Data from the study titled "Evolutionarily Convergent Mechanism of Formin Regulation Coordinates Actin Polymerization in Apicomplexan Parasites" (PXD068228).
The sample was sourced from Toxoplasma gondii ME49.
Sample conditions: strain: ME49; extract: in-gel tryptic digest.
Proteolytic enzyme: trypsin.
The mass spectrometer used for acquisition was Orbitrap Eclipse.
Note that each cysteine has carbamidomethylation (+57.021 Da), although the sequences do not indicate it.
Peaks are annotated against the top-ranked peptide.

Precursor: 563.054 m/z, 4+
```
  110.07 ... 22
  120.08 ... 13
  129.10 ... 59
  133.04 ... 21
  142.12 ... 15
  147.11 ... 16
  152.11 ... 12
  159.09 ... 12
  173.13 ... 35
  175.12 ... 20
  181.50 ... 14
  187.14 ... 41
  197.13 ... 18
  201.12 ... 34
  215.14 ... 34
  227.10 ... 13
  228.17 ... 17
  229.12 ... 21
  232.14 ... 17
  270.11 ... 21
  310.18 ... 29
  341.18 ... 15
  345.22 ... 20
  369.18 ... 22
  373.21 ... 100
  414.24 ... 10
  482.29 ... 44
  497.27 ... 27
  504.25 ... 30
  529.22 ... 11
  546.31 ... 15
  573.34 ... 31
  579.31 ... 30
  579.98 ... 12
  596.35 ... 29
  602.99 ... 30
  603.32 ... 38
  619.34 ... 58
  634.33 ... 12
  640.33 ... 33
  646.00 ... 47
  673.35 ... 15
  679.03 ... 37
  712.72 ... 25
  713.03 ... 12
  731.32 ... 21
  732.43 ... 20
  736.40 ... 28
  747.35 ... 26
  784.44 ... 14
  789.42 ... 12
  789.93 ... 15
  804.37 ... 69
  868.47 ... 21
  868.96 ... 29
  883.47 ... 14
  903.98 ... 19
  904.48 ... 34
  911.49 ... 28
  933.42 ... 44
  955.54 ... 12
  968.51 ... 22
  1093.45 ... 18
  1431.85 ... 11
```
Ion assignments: 619.34 -> y5; 646.00 -> y18+++; 482.29 -> y4; 187.14 -> a2; 603.32 -> y17+++ M+1; 679.03 -> y19+++; 215.14 -> b2; 904.48 -> y17++ M+1; 602.99 -> y17+++; 579.31 -> y16+++; 310.18 -> y5++; 868.96 -> y16++ M+1; 712.72 -> y20+++; 110.07 -> immonium H; 968.51 -> y18++; 868.47 -> y16++; 732.43 -> y6; 175.12 -> y1; 345.22 -> y3; 903.98 -> y17++; 197.13 -> b2-H2O; 232.14 -> y2; 673.35 -> b19+++; 789.42 -> y14++
First choice: LTVEAGTSTKDEATLIHHIGR (99%)
PTMs: none | Formula: C96H161N29O33 | Protein's organism: Toxoplasma gondii | Observed mass: 2248.187 Da | Residues whose order the peaks leave open: G6-T7, S8-L15
Looks chimeric with: KVPGDVCEGGWMPEK, 3+, precursor 563.60. Ions: 147.11 -> y1; 228.17 -> b2; 373.21 -> y3; 497.27 -> b5; 504.25 -> y4; 596.35 -> b6; 747.35 -> y6; 804.37 -> y7; 933.42 -> y8; 1093.45 -> y9